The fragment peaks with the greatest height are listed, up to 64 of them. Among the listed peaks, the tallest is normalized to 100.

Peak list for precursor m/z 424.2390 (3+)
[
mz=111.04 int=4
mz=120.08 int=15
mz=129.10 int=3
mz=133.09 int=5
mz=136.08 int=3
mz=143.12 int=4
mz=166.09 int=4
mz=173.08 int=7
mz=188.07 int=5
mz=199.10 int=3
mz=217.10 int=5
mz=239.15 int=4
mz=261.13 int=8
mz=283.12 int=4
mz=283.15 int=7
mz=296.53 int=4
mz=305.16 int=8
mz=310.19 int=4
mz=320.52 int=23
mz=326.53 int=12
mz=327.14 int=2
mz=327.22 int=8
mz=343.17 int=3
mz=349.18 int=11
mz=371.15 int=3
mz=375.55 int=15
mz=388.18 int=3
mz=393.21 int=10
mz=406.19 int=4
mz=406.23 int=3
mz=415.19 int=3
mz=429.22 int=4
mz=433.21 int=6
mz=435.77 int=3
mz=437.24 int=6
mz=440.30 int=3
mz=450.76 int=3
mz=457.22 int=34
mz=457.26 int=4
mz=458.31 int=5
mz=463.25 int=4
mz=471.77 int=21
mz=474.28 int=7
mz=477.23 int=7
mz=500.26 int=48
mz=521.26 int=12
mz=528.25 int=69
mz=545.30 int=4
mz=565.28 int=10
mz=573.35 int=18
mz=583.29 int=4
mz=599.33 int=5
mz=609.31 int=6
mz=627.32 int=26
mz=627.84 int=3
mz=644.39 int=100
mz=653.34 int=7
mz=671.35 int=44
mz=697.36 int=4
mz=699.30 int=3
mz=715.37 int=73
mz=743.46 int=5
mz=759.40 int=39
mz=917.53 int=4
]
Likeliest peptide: REGNAVAVRLW
How sure: high, 99%
Could also be: none close
Mods: none; Molecular formula: C56H91N19O15; Monoisotopic mass: 1269.6942 Da; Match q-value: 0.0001; Source protein: Scaffold protein ILK (ILK, Q13418); Residues the ladder does not order: R1-G3, R9-W11
Labelled peaks: b(6)-H2O 2+ at 305.16; int. AVR at 327.22; b(3) at 343.17; a(4) at 429.22; int. AVRL at 440.30; b(4) at 457.22; y(3)-NH3 at 457.26; y(3) at 474.28; a(5) at 500.26; b(5) at 528.25; y(4) at 573.35; a(6) at 599.33; b(6)-H2O at 609.31; b(6) at 627.32; y(5) at 644.39; y(6) at 743.46

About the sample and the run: Species: Homo sapiens. Sample details: material: primary tumor tissue (sigmoid colon); clinical group: colon adenocarcinoma; extract: HLA class I peptides (W6/32 immunoprecipitation). The workflow contained no protease digestion step. Acquisition was done on Orbitrap Ascend.